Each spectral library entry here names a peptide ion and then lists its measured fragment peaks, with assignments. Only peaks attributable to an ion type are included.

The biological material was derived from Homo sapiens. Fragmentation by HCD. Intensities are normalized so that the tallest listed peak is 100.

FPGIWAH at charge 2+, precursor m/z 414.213
120.081 / 100.0 "imm. F"
156.076 / 68.0 "y1"
340.679 / 36.9 "y6++"
583.296 / 32.7 "y5"
110.071 / 27.7 "imm. H"
227.114 / 19.0 "y2"
155.082 / 15.7 "internal PG"
525.281 / 14.1 "internal PGIWA"
159.091 / 12.8 "imm. W"
217.133 / 10.9 "a2"
680.351 / 6.3 "y6"
357.191 / 6.3 "internal GIW"
143.118 / 5.8 "internal GI-CO"
268.166 / 4.9 "internal PGI"
171.112 / 3.4 "internal GI"
Probability correct: 0.90

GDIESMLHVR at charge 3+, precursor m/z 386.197
411.247 / 100.0 "y3"
427.222 / 82.6 "y7-H2O++"
524.331 / 75.9 "y4"
742.403 / 69.9 "y6"
371.706 / 40.6 "y6++"
274.188 / 39.5 "y2"
201.124 / 32.7 "internal DI-CO"
215.139 / 31.4 "internal IE-CO"
175.119 / 31.1 "y1"
655.372 / 30.6 "y5"
871.446 / 25.3 "y7"
206.127 / 22.3 "y3++"
173.056 / 22.0 "b2"
262.669 / 20.9 "y4++"
436.227 / 20.4 "y7++"
145.061 / 19.0 "a2"
243.134 / 16.4 "internal IE"
191.085 / 14.6 "internal SM-CO"
110.072 / 13.3 "imm. H"
328.189 / 13.3 "y5++"
330.112 / 12.9 "internal ESM-H2O"
219.080 / 10.9 "internal SM"
199.072 / 9.7 "internal ES-H2O"
394.220 / 7.9 "y3-NH3"
217.082 / 7.3 "internal ES"
189.087 / 6.4 "internal ES-CO"
853.435 / 6.1 "y7-H2O"
251.151 / 4.6 "internal LH"
330.166 / 4.5 "internal IES"
348.123 / 4.4 "internal ESM"
507.304 / 4.3 "y4-NH3"
725.381 / 4.3 "y6-NH3"
237.135 / 4.2 "internal HV"
492.769 / 3.9 "y8++"
469.224 / 3.5 "internal SMLH"
229.119 / 3.3 "internal DI"
362.700 / 3.2 "y6-H2O++"
286.140 / 3.0 "b3"
312.155 / 2.6 "internal IES-H2O"
724.391 / 2.5 "y6-H2O"
257.161 / 2.2 "y2-NH3"
382.191 / 2.2 "internal MLH"
209.140 / 2.2 "internal HV-CO"
Probability correct: 0.99

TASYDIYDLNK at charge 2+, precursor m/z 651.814
145.097 / 100.0 "a2"
173.092 / 81.3 "b2"
136.076 / 70.8 "imm. Y"
1130.536 / 47.8 "y9"
880.439 / 37.8 "y7"
129.102 / 29.5 "y1-H2O"
223.107 / 28.7 "internal SY-CO"
765.415 / 23.2 "y6"
261.155 / 17.1 "y2"
1043.507 / 17.0 "y8"
147.113 / 16.6 "y1"
260.125 / 16.2 "b3"
489.268 / 15.3 "y4"
201.124 / 13.9 "internal DI-CO"
366.130 / 13.4 "internal SYD"
242.114 / 12.9 "b3-H2O"
374.241 / 11.0 "y3"
251.103 / 10.8 "internal SY"
130.086 / 9.1 "y1-NH3"
229.118 / 8.2 "internal DI"
643.309 / 4.3 "p-NH3++"
642.815 / 3.8 "p-H2O++"
279.096 / 3.7 "internal YD"
Probability correct: 0.99

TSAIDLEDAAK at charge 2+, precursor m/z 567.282
171.075 / 100.0 "b2-H2O"
242.111 / 84.7 "b3-H2O"
161.091 / 72.8 "a2"
761.362 / 67.6 "y7"
189.085 / 38.0 "b2"
289.184 / 37.1 "y3"
157.132 / 35.4 "internal AI-CO"
404.210 / 33.4 "y4"
646.335 / 30.5 "y6"
129.101 / 28.3 "y1-H2O"
147.111 / 27.3 "y1"
874.445 / 25.1 "y8"
143.080 / 25.0 "internal AA"
201.121 / 23.7 "y2-NH3"
229.116 / 22.5 "internal ID"
218.148 / 22.3 "y2"
533.252 / 22.0 "y5"
300.153 / 21.0 "internal AID"
358.158 / 18.4 "internal DLE"
473.184 / 18.3 "internal DLED"
260.122 / 16.9 "b3"
945.481 / 16.7 "y9"
130.085 / 14.3 "y1-NH3"
131.080 / 11.7 "internal SA-CO"
429.194 / 8.3 "internal LEDA"
185.127 / 8.0 "internal AI"
316.111 / 8.0 "internal EDA"
159.075 / 8.0 "internal SA"
243.132 / 7.2 "internal LE"
200.137 / 6.5 "y2-H2O"
245.075 / 6.1 "internal ED"
515.240 / 5.7 "y5-H2O"
Probability correct: 0.90

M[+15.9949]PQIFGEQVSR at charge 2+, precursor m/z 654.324
822.408 / 100.0 "y7"
622.323 / 68.1 "p-CH4SO++"
675.341 / 58.6 "y6"
935.493 / 53.8 "y8"
645.322 / 21.6 "p-H2O++"
373.154 / 16.7 "b3"
486.237 / 9.3 "b4"
489.281 / 9.2 "y4"
181.097 / 9.0 "b2-CH4SO"
245.095 / 9.0 "b2"
580.809 / 9.0 "y10++"
1160.602 / 8.7 "y10"
1063.560 / 8.2 "y9"
120.081 / 6.6 "imm. F"
309.156 / 6.6 "b3-CH4SO"
226.119 / 6.3 "internal PQ"
645.815 / 6.1 "p-NH3++"
262.150 / 4.8 "y2"
411.708 / 4.7 "y7++"
355.144 / 4.6 "b3-H2O"
458.244 / 4.2 "a4"
175.119 / 4.1 "y1"
217.102 / 3.5 "a2"
Probability correct: 0.99